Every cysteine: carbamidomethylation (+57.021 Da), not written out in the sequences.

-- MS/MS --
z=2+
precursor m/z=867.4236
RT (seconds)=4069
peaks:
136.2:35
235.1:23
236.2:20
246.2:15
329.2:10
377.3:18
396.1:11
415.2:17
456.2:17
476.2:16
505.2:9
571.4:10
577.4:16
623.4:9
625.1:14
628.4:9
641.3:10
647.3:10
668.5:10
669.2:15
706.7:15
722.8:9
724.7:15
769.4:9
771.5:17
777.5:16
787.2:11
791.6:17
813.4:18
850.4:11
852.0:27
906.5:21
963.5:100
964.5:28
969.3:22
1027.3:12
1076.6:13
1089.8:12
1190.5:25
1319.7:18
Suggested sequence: ATLEENIGEAETVMAR [99%]
Mods: none; Formula: C71H120N20O28S; Calculated mass: 1732.8302 Da; Precursor error: +1.4 ppm; From protein: Transaldolase (tal, A0AAX3WE21); Neutral mass: 1732.833 Da
Ions assigned: 246.2 is y2, 377.3 is y3, 415.2 is b4, 476.2 is y4, 577.4 is y5, 641.3 is b6-NH3, 771.5 is b7, 777.5 is y7, 906.5 is y8, 963.5 is y9, 964.5 is y9 13C, 1076.6 is y10, 1190.5 is y11, 1319.7 is y12

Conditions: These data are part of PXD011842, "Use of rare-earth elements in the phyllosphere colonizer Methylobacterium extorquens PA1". The specimen is from Methylorubrum extorquens PA1. Sample conditions: strain: PA1; material: bacterial cells. Proteins were subjected to digestion with trypsin. Tandem mass spectra were obtained on Orbitrap Fusion by means of HCD fragmentation. Fragments were measured at unit resolution, so match them within 0.5 m/z.